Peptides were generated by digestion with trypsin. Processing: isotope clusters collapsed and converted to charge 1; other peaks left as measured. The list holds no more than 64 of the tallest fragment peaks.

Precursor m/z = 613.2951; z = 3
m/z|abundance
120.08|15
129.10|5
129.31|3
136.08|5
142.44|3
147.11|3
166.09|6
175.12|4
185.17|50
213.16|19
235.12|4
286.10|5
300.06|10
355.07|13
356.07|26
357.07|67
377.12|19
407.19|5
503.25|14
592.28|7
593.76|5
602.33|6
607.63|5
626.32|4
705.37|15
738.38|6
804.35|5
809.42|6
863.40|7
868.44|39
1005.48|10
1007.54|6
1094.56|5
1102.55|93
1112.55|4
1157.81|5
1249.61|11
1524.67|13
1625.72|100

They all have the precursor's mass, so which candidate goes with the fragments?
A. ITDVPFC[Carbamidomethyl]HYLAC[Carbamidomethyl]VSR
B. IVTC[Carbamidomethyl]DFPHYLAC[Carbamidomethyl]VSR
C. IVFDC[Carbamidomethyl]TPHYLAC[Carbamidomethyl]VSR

Which one? B, IVTC[Carbamidomethyl]DFPHYLAC[Carbamidomethyl]VSR.

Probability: 99%
Annotated peaks: 1625.72 [y13], 1102.55 [y9], 185.17 [a2], 868.44 [y7], 377.12 [int. TC[Carbamidomethyl]D], 213.16 [b2], 705.37 [y6], 120.08 [Imm-F], 503.25 [y8 2+], 1524.67 [y12], 1249.61 [y10], 1005.48 [y8], 592.28 [y5], 804.35 [y13-H2O 2+], 136.08 [Imm-Y], 175.12 [y1]